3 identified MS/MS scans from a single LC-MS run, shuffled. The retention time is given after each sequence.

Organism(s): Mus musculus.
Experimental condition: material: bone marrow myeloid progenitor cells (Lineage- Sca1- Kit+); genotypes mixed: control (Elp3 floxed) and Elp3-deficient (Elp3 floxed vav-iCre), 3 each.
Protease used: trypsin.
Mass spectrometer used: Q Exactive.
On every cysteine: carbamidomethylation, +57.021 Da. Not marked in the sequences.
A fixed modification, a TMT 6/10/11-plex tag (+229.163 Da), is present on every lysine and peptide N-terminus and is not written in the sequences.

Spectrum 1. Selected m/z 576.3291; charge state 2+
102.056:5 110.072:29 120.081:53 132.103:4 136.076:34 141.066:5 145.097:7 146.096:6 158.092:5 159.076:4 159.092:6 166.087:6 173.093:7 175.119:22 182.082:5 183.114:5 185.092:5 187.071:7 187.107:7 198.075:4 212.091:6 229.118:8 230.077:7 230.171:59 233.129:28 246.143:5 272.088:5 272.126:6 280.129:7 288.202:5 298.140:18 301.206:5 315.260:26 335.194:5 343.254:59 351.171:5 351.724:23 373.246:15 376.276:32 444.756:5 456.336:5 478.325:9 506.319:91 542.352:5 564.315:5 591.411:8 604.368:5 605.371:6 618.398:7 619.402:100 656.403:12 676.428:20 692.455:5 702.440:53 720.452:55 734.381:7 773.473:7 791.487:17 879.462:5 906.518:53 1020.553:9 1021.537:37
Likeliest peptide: IYLTADNL - 99%
Peak labels:
102.056 5 unknown
110.072 29 unknown
120.081 53 unknown
132.103 4 y1
136.076 34 Y immonium
141.066 5 unknown
145.097 7 int. TA-CO
146.096 6 unknown
158.092 5 unknown
159.076 4 int. AD-CO
159.092 6 unknown
166.087 6 unknown
173.093 7 int. TA
175.119 22 unknown
182.082 5 unknown
183.114 5 unknown
185.092 5 unknown
187.071 7 int. AD
187.107 7 unknown
198.075 4 unknown
212.091 6 unknown
229.118 8 y2-NH3
230.077 7 int. DN
230.171 59 whole tag
233.129 28 unknown
246.143 5 y2
272.088 5 unknown
272.126 6 unknown
280.129 7 unknown
288.202 5 unknown
298.140 18 unknown
301.206 5 unknown
315.260 26 a1
335.194 5 unknown
343.254 59 b1
351.171 5 unknown
351.724 23 unknown
373.246 15 unknown
376.276 32 unknown
444.756 5 unknown
456.336 5 unknown
478.325 9 a2
506.319 91 b2
542.352 5 unknown
564.315 5 unknown
591.411 8 a3
604.368 5 unknown
605.371 6 unknown
618.398 7 unknown
619.402 100 b3
656.403 12 unknown
676.428 20 unknown
692.455 5 a4
702.440 53 b4-H2O
720.452 55 b4
734.381 7 unknown
773.473 7 b5-H2O
791.487 17 b5
879.462 5 unknown
906.518 53 b6
1020.553 9 b7
1021.537 37 unknown
Eluted at 90.6 min

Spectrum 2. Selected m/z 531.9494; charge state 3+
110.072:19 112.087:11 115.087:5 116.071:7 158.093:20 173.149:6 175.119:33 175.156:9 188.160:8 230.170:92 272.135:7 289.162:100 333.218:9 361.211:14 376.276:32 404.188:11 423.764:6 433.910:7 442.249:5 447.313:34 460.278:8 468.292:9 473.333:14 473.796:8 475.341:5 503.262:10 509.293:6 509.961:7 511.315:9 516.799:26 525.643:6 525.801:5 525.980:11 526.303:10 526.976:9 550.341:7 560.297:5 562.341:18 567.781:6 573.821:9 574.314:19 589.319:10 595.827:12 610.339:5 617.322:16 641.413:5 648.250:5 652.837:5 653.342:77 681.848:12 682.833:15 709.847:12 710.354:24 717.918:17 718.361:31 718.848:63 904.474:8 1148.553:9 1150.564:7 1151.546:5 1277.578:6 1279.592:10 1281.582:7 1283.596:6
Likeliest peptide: MVEKDQ(deam)DGGR - 98%
Peak labels:
110.072 19 unknown
112.087 11 R-NH3 immonium
115.087 5 unknown
116.071 7 unknown
158.093 20 y1-NH3
173.149 6 unknown
175.119 33 y1
175.156 9 unknown
188.160 8 unknown
230.170 92 whole tag
272.135 7 y3-NH3
289.162 100 y3
333.218 9 a1
361.211 14 b1
376.276 32 unknown
404.188 11 y4
423.764 6 unknown
433.910 7 unknown
442.249 5 unknown
447.313 34 unknown
460.278 8 b2
468.292 9 unknown
473.333 14 unknown
473.796 8 b4++
475.341 5 unknown
503.262 10 y7++
509.293 6 unknown
509.961 7 unknown
511.315 9 unknown
516.799 26 unknown
525.643 6 unknown
525.801 5 unknown
525.980 11 unknown
526.303 10 unknown
526.976 9 unknown
550.341 7 unknown
560.297 5 unknown
562.341 18 unknown
567.781 6 y8++
573.821 9 unknown
574.314 19 unknown
589.319 10 b3
595.827 12 b6++
610.339 5 unknown
617.322 16 y9++
641.413 5 unknown
648.250 5 y6
652.837 5 unknown
653.342 77 b7++
681.848 12 b8++
682.833 15 unknown
709.847 12 unknown
710.354 24 b9++
717.918 17 unknown
718.361 31 unknown
718.848 63 unknown
904.474 8 unknown
1148.553 9 unknown
1150.564 7 unknown
1151.546 5 unknown
1277.578 6 unknown
1279.592 10 unknown
1281.582 7 unknown
1283.596 6 unknown
Eluted at 39.1 min

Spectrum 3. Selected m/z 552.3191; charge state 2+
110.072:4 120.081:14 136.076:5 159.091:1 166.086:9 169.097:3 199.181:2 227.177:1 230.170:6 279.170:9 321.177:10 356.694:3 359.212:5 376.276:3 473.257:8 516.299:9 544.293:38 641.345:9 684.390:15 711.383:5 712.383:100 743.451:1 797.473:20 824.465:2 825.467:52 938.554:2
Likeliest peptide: ENAPAIIF - 99%
Peak labels:
110.072 4 unknown
120.081 14 F immonium
136.076 5 unknown
159.091 1 unknown
166.086 9 y1
169.097 3 int. AP
199.181 2 int. II-CO
227.177 1 int. II
230.170 6 whole tag
279.170 9 y2
321.177 10 unknown
356.694 3 unknown
359.212 5 b1
376.276 3 unknown
473.257 8 b2
516.299 9 a3
544.293 38 b3
641.345 9 b4
684.390 15 a5
711.383 5 unknown
712.383 100 b5
743.451 1 unknown
797.473 20 a6
824.465 2 unknown
825.467 52 b6
938.554 2 b7
Eluted at 92.0 min